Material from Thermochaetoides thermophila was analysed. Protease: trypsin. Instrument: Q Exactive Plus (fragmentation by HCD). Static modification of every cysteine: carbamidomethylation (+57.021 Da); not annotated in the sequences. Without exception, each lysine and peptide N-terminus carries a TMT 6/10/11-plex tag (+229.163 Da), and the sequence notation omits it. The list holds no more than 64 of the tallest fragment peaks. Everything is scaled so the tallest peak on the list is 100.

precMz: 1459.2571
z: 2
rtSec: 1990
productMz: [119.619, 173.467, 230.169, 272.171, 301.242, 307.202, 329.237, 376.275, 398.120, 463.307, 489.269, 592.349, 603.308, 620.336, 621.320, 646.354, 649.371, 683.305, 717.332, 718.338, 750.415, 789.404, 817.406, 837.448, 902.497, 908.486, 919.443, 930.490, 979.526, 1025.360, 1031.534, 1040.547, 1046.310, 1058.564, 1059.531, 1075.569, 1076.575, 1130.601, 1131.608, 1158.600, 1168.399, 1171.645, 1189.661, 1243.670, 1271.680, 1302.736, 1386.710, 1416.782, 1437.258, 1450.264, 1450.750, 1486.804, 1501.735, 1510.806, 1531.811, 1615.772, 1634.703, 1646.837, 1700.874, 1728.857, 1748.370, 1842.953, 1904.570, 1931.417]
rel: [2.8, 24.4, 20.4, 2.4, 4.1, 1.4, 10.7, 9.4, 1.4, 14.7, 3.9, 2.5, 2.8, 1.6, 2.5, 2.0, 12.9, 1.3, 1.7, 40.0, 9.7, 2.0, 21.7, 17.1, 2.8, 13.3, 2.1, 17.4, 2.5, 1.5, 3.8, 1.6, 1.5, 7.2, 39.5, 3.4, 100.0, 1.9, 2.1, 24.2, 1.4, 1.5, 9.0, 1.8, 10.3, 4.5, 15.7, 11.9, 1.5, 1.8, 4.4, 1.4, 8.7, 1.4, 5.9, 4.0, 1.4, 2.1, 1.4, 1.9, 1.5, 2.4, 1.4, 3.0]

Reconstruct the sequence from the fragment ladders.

The uncharged mass of the precursor at m/z 1459.2571 (2+) is 2916.500 Da.

y ladder from the C-terminus, baseline water + proton = 19.018:
y1 376.275: +357.257 = K(+229.16)
y2 463.307: +87.032 = S
y3 592.349: +129.042 = E
y4 649.371: +57.022 = G
y5 750.415: +101.044 = T
y6 837.448: +87.033 = S
y7 908.486: +71.038 = A
y8 979.526: +71.040 = A
y9 1076.575: +97.049 = P
y10 1189.661: +113.086 = L/I
y11 1302.736: +113.075 = L/I
y12 1416.782: +114.046 = N
y13 1531.811: +115.029 = a mass that would fit D
y14 1646.837: +115.026 = D
Beyond the last y ion, up to the whole peptide (MH+): 1270.67 = an open gap

b series, read from the N-terminus, beginning at a proton (1.007):
b1 329.237: +328.230 = V with the terminal +229.16
b2 489.269: +160.032 = C(+57.02)
b3 603.308: +114.039 = N
b4 718.338: +115.030 = D
b5 817.406: +99.068 = V
b6 930.490: +113.084 = L/I
b7 1059.531: +129.041 = E
b8 1158.600: +99.069 = V
b9 1271.680: +113.080 = L/I
b10 1386.710: +115.030 = D
b11 1501.735: +115.025 = a mass that would fit D
b12 1615.772: +114.037 = N
b13 1728.857: +113.085 = L/I

Reading, N- to C-terminus: VCNDVLEVLD(115.025 Da)NLLPAASTGESK (unresolved stretches are given as masses). L = Leu or Ile.

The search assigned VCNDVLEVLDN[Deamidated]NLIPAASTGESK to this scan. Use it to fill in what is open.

115.025 = N[Deamidated] (calculated 115.027)
Its calculated mass is 2916.516 Da, and the precursor gives 2916.500.

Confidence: secure
Peak labels: 376.275 [y1], 463.307 [y2], 592.349 [y3], 649.371 [y4], 750.415 [y5], 837.448 [y6], 908.486 [y7], 979.526 [y8], 1076.575 [y9], 1189.661 [y10], 1302.736 [y11], 1416.782 [y12], 1531.811 [y13], 1646.837 [y14], 329.237 [b1], 489.269 [b2], 603.308 [b3], 718.338 [b4], 817.406 [b5], 930.490 [b6], 1059.531 [b7], 1158.600 [b8], 1271.680 [b9], 1386.710 [b10], 1501.735 [b11], 1615.772 [b12], 1728.857 [b13], 1058.564 [y9-H2O], 1171.645 [y10-H2O], 301.242 [a1], 902.497 [a6], 1031.534 [a7], 1130.601 [a8], 1700.874 [a13], 1450.264 [precursor-H2O++], 1450.750 [precursor-NH3++], 230.169 [tag ion], 1131.608 [a8 13C]